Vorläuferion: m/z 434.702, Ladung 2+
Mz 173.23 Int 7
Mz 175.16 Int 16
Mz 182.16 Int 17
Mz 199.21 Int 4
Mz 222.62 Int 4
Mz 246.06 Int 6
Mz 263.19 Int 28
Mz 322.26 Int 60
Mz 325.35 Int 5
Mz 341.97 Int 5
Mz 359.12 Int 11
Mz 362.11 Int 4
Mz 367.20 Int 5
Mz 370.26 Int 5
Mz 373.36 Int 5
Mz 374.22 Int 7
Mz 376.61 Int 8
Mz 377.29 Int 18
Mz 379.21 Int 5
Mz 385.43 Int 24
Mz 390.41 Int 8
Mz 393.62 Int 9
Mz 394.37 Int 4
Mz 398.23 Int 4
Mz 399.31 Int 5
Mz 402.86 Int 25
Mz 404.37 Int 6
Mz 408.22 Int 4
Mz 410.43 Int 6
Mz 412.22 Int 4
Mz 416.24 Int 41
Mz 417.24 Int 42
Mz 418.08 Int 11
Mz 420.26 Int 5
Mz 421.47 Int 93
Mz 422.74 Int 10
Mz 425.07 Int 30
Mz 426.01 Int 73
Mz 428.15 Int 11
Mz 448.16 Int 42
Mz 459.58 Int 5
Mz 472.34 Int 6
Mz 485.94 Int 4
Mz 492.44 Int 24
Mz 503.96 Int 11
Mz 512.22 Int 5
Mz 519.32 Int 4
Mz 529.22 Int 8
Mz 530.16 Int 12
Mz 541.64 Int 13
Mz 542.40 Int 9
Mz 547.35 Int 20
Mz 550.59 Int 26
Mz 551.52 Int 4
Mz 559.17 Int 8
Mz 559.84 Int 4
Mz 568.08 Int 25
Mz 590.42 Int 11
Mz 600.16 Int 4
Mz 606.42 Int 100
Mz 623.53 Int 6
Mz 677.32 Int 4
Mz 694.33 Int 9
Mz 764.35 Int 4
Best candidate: DM[Oxidation]NAVFR
Reliability: 0.99
Other candidates: none found
Calculated monoisotopic mass: 867.3909 Da | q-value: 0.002 | Neutral mass: 867.389 Da | Order taken from the database: D1-M2
Interpreted peaks:
y1: 175.16
b2: 263.19
y2: 322.26
b3-H2O: 359.12
b3 or y6^2+: 377.29
y3-NH3: 404.37
a4: 420.26
y3: 421.47
prec-H2O^2+: 426.01
b4: 448.16
y4: 492.44
a5: 519.32
b5-H2O: 529.22
b5: 547.35
y5: 606.42
b6-NH3: 677.32
b6: 694.33

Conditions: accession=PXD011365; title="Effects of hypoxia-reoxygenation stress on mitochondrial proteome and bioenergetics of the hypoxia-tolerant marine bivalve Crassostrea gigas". Sampled organism(s): Magallana gigas. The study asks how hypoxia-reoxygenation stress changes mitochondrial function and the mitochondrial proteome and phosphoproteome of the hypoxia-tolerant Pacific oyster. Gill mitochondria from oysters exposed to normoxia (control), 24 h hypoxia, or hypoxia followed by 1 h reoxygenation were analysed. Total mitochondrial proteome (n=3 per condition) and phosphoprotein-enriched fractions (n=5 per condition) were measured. Proteins were digested with trypsin. Acquired with CID fragmentation. Expect fragment mass errors of up to 0.5 m/z.